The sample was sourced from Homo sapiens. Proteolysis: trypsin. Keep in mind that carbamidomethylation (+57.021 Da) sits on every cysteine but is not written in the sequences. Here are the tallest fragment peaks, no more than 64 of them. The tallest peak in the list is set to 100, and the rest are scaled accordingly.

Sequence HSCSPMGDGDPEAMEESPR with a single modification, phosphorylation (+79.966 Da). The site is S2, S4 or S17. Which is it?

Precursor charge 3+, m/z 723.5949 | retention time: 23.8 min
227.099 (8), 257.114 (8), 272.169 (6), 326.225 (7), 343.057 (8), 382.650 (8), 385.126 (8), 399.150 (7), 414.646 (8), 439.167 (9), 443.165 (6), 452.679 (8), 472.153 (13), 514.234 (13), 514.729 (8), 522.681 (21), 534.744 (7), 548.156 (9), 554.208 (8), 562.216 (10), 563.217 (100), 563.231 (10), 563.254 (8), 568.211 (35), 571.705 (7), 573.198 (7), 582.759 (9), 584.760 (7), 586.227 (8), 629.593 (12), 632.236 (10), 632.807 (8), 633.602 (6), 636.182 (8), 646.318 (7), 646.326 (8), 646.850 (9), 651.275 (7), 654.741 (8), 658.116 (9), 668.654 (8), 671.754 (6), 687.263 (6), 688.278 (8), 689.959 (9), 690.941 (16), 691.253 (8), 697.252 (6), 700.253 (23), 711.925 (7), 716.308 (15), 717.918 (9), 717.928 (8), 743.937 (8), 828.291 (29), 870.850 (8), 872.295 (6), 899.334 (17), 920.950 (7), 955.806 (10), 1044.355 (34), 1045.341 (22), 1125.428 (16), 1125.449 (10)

With the modification on S17 there is a fit to y_9++ at 563.217, y_4 at 568.211 and b_10 at 1044.355; with it on S4 there is not. When tested against y_9++ at 563.217, y_4 at 568.211 and b_10 at 1044.355, the placement at S17 holds and the placement at S2 does not. The position is S17, as in HSCSPMGDGDPEAMEES[Phospho]PR.

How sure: 99%
Ion assignments: y_9++ at 563.217, y_4 at 568.211, b_10 at 1044.355, y_6 at 828.291, b_6 at 700.253, b_10++ at 522.681, y_7 at 899.334, precursor-H3PO4+++ at 690.941, y_9 at 1125.428, b_4 at 472.153, y_9-H3PO4++ at 514.234, y_3 at 439.167, precursor-NH3+++ at 717.918, b_3 at 385.126, y_6++ at 414.646, int(PE) at 227.099, y_9-H2O++ at 554.208, int(PMGDGD) at 573.198, int(GDPE) at 399.150, int(PEAMEE) at 687.263, b_8 at 872.295, y_2 at 272.169, y_5 at 697.252